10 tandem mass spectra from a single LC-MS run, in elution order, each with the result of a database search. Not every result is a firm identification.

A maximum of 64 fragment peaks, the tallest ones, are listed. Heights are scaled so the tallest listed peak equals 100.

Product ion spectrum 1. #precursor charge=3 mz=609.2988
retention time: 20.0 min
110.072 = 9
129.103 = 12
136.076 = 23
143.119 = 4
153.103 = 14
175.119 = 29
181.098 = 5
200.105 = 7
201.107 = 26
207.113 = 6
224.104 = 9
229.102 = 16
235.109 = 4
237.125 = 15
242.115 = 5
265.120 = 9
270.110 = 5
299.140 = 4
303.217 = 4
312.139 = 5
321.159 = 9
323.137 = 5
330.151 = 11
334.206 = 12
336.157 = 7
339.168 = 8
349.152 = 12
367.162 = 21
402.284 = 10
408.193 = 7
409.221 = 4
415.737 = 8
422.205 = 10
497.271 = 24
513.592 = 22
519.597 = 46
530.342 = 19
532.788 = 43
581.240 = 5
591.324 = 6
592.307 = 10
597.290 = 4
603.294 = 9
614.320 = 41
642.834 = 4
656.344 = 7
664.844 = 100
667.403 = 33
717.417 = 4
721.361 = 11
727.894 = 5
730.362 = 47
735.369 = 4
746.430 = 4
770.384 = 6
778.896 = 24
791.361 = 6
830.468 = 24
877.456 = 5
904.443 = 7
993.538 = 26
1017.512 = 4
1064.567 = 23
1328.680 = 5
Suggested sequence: (-18.01)-EGTPMTYAYYHQVKR
Probability: 0.75
Other possibilities: other - 0.25
Fragment annotation: 110.072 = imm H, 136.076 = imm Y, 175.119 = y1+, 201.107 = internal PM-CO, 207.113 = internal YA-CO, 229.102 = internal PM, 235.109 = internal YA, 237.125 = internal TY-CO, 242.115 = a3+, 265.120 = internal TY, 270.110 = b3+, 303.217 = y2+, 312.139 = internal TPM-H2O, 330.151 = internal TPM, 334.206 = y5++, 336.157 = internal TYA, 339.168 = a4+, 349.152 = b4-H2O+, 367.162 = b4+, 402.284 = y3+, 415.737 = y6++, 497.271 = y7++, 519.597 = y12+++, 530.342 = y4+, 532.788 = y8++, 581.240 = b6-H2O+, 603.294 = prec-H2O+++, 614.320 = y9++, 664.844 = y10++, 667.403 = y5+, 721.361 = y11-H2O++, 730.362 = y11++, 770.384 = y12-NH3++, 778.896 = y12++, 830.468 = y6+, 993.538 = y7+, 1064.567 = y8+, 1328.680 = y10+

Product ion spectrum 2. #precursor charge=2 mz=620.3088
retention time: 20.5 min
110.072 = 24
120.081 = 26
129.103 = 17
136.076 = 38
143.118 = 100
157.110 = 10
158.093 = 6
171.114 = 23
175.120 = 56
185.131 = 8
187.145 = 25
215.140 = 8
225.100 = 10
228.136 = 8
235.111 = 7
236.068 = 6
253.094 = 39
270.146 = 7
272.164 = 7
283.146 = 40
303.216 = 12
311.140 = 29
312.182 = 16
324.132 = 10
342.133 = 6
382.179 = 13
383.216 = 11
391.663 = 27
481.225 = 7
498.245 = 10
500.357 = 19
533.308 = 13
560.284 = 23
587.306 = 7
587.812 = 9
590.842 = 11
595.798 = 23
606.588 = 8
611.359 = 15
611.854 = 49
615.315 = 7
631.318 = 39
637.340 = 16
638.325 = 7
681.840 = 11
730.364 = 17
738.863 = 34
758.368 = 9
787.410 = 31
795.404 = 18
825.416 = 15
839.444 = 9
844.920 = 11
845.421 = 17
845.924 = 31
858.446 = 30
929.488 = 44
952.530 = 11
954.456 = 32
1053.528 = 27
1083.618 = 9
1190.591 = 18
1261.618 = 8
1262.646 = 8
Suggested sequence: FYAAGVAGAEGAR
Probability: 0.90
Other possibilities: none
Mods: none | Matched intensity: 32%
Fragment annotation: 120.081 = imm F, 136.076 = imm Y, 157.110 = y1-H2O+, 158.093 = y1-NH3+, 175.120 = y1+, 228.136 = internal AGV, 283.146 = a2+, 311.140 = b2+, 382.179 = b3+, 560.284 = y6+, 631.318 = y7+, 787.410 = y9+, 858.446 = y10+, 929.488 = y11+

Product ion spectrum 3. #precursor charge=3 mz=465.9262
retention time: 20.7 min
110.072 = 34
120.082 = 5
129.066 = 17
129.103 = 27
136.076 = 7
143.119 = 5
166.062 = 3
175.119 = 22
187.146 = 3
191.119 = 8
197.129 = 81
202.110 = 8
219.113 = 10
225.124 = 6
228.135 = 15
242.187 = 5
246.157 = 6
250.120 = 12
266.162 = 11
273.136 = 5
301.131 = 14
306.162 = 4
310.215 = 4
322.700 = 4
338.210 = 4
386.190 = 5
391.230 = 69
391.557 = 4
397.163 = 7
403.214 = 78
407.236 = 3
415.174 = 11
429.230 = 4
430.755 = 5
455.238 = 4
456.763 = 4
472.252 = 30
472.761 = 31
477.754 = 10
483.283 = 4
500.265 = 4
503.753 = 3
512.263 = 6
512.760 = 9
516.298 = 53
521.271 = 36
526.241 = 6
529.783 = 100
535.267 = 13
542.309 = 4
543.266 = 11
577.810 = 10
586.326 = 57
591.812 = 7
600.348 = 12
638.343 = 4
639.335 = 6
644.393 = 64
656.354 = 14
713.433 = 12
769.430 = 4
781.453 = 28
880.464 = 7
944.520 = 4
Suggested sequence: (-18.01)-EIINYHKLPMR
Probability: 0.75
Other possibilities: other - 0.25
Fragment annotation: 110.072 = imm H, 136.076 = imm Y, 175.119 = y1+, 197.129 = a2+, 202.110 = y3++, 225.124 = b2+, 228.135 = internal IN, 242.187 = internal KL, 266.162 = internal HK, 273.136 = internal YH-CO, 301.131 = internal YH, 306.162 = y2+, 310.215 = a3+, 322.700 = y5++, 338.210 = b3+, 386.190 = y3-NH3+, 391.230 = y6++, 403.214 = y3+, 415.174 = internal NYH, 472.761 = y7++, 516.298 = y4+, 521.271 = y8-NH3++, 529.783 = y8++, 542.309 = internal YHKL, 543.266 = internal NYHK, 577.810 = y9-NH3++, 586.326 = y9++, 644.393 = y5+, 781.453 = y6+, 880.464 = b7+, 944.520 = y7+

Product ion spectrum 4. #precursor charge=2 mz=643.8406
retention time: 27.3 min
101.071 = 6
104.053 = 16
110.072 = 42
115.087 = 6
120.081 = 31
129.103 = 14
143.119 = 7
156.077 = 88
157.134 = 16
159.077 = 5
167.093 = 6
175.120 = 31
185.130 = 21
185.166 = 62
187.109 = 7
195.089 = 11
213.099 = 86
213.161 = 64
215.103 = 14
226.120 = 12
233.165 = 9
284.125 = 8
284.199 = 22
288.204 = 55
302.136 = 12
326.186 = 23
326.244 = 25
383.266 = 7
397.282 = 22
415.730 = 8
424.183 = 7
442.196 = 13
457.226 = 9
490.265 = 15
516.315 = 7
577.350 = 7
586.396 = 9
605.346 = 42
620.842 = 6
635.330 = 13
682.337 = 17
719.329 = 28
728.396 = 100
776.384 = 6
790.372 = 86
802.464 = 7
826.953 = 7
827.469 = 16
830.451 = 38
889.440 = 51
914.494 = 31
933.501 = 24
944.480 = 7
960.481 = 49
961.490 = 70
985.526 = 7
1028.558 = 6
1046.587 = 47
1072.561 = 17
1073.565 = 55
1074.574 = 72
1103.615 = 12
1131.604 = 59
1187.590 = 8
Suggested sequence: RSTIFPQMIGH
Probability: 0.99
Other possibilities: none
Mods: none | Matched intensity: 44%
Fragment annotation: 101.071 = imm Q, 104.053 = imm M, 110.072 = imm H, 120.081 = imm F, 156.077 = y1+, 195.089 = y2-H2O+, 213.099 = y2+, 326.186 = y3+, 415.730 = b7++, 457.226 = y4+, 577.350 = a5+, 605.346 = b5+, 635.330 = prec-NH3++, 682.337 = y6+, 802.464 = a7+, 830.451 = b7+, 933.501 = a8+, 944.480 = b8-NH3+, 961.490 = b8+, 1046.587 = a9+, 1074.574 = b9+, 1103.615 = a10+, 1131.604 = b10+

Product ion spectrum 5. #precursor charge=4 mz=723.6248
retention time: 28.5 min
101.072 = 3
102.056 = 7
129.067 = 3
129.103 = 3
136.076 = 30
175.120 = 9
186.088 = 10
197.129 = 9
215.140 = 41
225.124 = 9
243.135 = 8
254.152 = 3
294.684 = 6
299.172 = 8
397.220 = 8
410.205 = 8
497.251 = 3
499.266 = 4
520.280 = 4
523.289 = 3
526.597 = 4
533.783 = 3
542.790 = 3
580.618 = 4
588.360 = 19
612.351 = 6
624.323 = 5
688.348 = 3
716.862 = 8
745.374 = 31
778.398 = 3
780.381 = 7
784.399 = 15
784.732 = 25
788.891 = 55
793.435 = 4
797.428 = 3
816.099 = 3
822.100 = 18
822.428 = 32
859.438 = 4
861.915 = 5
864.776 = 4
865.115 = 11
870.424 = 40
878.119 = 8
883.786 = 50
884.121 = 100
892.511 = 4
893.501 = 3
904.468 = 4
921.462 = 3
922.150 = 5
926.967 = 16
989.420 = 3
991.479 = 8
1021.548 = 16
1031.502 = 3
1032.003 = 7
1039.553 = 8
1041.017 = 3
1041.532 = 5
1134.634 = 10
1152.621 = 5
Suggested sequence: ELGQLNRVEIYSGGQYMHLDGVTRR
Probability: 0.75
Other possibilities: other - 0.25
Fragment annotation: 101.072 = imm Q, 102.056 = a1+, 136.076 = imm Y, 175.120 = y1+, 186.088 = internal GQ, 215.140 = a2+, 225.124 = b2-H2O+, 243.135 = b2+, 294.684 = y5++, 299.172 = internal LGQ, 397.220 = b7-H2O++, 410.205 = b4-H2O+, 497.251 = y13+++, 499.266 = internal NRVE, 520.280 = b9++, 523.289 = b5-H2O+, 533.783 = y9-H2O++, 542.790 = y9++, 580.618 = y15+++, 588.360 = y5+, 624.323 = y10++, 688.348 = y11++, 716.862 = y12++, 745.374 = y13++, 780.381 = y14-NH3++, 784.399 = y20+++, 784.732 = y20+++ M+1, 788.891 = y14++, 793.435 = b7-H2O+, 822.100 = y21+++, 822.428 = y21+++ M+1, 861.915 = y15-NH3++, 864.776 = y22+++, 865.115 = y22+++ M+1, 870.424 = y15++, 883.786 = y23+++, 884.121 = y23+++ M+1, 892.511 = b8-H2O+, 904.468 = b16++, 926.967 = y16++, 991.479 = y17++, 1021.548 = b9-H2O+, 1032.003 = y18-H2O++, 1039.553 = b9+, 1041.017 = y18++, 1134.634 = b10-H2O+

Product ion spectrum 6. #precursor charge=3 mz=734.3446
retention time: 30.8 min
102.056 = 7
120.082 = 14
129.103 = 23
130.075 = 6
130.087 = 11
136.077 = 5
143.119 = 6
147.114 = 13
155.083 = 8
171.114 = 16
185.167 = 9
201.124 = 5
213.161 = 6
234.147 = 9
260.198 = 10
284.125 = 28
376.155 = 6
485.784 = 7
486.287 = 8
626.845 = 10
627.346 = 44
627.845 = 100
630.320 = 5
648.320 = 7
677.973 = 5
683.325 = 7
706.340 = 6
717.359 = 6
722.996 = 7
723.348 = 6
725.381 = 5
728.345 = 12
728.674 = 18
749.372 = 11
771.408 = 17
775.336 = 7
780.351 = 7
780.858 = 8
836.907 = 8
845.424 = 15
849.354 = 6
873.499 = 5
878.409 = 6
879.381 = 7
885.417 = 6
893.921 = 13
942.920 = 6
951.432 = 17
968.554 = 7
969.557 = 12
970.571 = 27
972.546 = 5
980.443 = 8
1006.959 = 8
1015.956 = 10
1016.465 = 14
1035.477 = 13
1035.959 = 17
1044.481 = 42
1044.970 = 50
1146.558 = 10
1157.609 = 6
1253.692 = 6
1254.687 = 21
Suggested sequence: LGEDNINVVEGNEQFISASK, carrying a potassium ion in place of a proton (+37.956 Da) at an undetermined site
Probability: 0.40
Other possibilities: other - 0.60
Fragment annotation: 102.056 = imm E, 120.082 = imm F, 129.103 = y1-H2O+, 130.087 = y1-NH3+, 143.119 = a2+, 147.114 = y1+, 171.114 = b2+, 234.147 = y2+, 723.348 = y13++, 728.345 = prec-H2O+++, 728.674 = prec-NH3+++, 780.351 = y14++, 780.858 = y14++ M+1, 836.907 = y15++, 885.417 = y16-NH3++, 893.921 = y16++, 942.920 = y17-NH3++, 951.432 = y17++, 1006.959 = y18-H2O++, 1015.956 = y18++, 1016.465 = y18++ M+1, 1035.477 = y19-H2O++, 1035.959 = y19-NH3++, 1044.481 = y19++

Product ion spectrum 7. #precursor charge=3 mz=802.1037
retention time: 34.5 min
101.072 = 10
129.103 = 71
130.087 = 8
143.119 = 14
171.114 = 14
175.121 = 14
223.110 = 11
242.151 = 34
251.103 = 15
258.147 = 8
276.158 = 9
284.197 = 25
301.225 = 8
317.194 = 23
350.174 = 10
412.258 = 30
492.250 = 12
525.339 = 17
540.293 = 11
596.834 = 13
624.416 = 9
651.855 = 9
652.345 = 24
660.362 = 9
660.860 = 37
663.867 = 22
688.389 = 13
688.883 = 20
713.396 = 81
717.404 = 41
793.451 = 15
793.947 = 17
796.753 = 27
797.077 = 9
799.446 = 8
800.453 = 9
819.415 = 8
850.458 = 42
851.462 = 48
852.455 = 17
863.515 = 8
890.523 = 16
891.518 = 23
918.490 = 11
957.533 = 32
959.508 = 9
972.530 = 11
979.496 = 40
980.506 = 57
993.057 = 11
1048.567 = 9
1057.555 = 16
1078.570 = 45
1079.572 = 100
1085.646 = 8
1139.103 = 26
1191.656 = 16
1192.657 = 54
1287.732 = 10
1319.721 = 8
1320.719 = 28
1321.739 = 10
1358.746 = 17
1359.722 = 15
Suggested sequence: KYEAPM(+15.99)VVKGAD(+14.02)LNGLAELVEK
Probability: 0.30
Other possibilities: KYEAPM(+15.99)VVK(+14.02)GADLNGLAELVEK - 0.05; other - 0.65
Fragment annotation for the first candidate: 129.103 = y1-H2O+, 130.087 = y1-NH3+, 258.147 = y2-H2O+, 276.158 = y2+, 492.250 = b4+, 688.389 = y6+, 972.530 = y9+, 1048.567 = y20-NH3++

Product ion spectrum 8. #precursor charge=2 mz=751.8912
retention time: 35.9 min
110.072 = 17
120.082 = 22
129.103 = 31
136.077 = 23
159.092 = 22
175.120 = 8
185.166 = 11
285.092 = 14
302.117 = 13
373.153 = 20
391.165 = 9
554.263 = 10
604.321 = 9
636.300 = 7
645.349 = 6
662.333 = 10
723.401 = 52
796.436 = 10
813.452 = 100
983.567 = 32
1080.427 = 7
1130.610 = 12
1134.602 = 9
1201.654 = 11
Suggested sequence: WDAFGLPAENAAIK
Probability: 0.90
Other possibilities: none
Mods: none | Matched intensity: 64%
Fragment annotation: 120.082 = imm F, 129.103 = y1-H2O+, 159.092 = imm W, 302.117 = b2+, 373.153 = b3+, 391.165 = internal DAFG, 554.263 = internal PAENAA, 645.349 = y6+, 796.436 = y8-NH3+, 813.452 = y8+, 983.567 = y10+, 1130.610 = y11+, 1201.654 = y12+

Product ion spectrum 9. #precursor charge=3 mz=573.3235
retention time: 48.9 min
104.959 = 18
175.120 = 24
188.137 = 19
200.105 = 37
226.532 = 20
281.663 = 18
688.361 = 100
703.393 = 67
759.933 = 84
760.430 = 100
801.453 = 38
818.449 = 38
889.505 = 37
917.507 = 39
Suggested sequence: AQIQELIVLGELVDR and a sodium ion in place of a proton (+21.982 Da), position not fixed by the fragments
Probability: 0.40
Other possibilities: other - 0.60
Fragment annotation: 175.120 = y1+, 200.105 = b2+, 688.361 = y6+, 703.393 = y12++, 759.933 = y13++, 760.430 = y13++ M+1, 801.453 = y7+, 818.449 = b7+, 917.507 = b8+

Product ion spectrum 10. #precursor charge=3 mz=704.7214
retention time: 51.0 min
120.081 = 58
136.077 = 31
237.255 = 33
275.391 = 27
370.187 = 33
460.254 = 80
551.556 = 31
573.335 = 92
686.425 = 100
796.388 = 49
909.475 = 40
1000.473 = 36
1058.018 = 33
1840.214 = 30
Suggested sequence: none found

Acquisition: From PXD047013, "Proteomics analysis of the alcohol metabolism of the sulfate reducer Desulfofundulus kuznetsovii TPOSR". Species of origin: Desulfofundulus sp. TPOSR. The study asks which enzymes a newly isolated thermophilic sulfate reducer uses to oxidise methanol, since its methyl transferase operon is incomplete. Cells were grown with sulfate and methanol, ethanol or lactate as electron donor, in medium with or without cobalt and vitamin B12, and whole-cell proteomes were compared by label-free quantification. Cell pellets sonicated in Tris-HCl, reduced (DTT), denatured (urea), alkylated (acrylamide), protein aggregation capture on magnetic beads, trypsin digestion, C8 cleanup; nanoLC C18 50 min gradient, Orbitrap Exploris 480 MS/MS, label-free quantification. Recorded for this sample: strain: TPOSR (DSM 110707); genome: GCF_011393055.1; material: cells; treatment: lactate (20 mM) as electron donor; time: mid-exponential phase. Digested with trypsin. Acquisition: HCD on Orbitrap Exploris 480.